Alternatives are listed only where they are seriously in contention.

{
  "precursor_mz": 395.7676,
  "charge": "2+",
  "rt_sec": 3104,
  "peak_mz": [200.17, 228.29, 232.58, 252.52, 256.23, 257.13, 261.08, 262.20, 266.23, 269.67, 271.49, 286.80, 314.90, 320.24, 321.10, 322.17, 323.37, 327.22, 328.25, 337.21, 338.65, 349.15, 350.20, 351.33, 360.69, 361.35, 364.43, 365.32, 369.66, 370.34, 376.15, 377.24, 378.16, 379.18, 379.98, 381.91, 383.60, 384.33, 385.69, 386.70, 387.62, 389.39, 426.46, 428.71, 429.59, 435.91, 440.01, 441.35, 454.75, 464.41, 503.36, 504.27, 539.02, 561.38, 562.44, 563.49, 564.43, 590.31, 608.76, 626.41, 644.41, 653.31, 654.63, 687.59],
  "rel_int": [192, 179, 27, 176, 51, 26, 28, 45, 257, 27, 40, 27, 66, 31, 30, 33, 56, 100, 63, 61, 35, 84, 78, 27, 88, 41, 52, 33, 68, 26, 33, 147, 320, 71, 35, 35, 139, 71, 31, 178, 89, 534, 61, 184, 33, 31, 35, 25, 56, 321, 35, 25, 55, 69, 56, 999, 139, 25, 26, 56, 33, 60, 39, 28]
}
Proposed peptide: NLVVIPK(+8) (fairly high)
Elemental formula: C31[13C]6H67N7[15N]2O9
Monoisotopic mass: 789.5204 Da
Matched intensity: 35%
Bonds covered: 3 of 6
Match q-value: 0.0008
Source protein: Aldo-keto reductase family 1 member B1 (Akr1b1, P45376)
Precursor neutral mass: 789.521 Da
Matched peaks: 200.17 a2, 228.29 b2, 327.22 b3, 386.70 precursor-H2O 2+, 426.46 b4, 464.41 y4, 563.49 y5, 564.43 y5 isotope

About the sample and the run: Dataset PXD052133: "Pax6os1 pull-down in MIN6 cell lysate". The sample originates from Mus musculus. Conditions of this sample: strain: MIN6; material: cell lysate; treatment: RNA pull-down; bait: Pax6os1 (heavy) mixed with Slc16a1 3' UTR control (light). enzyme=trypsin. Peptides were fragmented with CID and the spectra were recorded on Orbitrap Fusion. Fragment masses are of low resolution, good to about 0.5 m/z.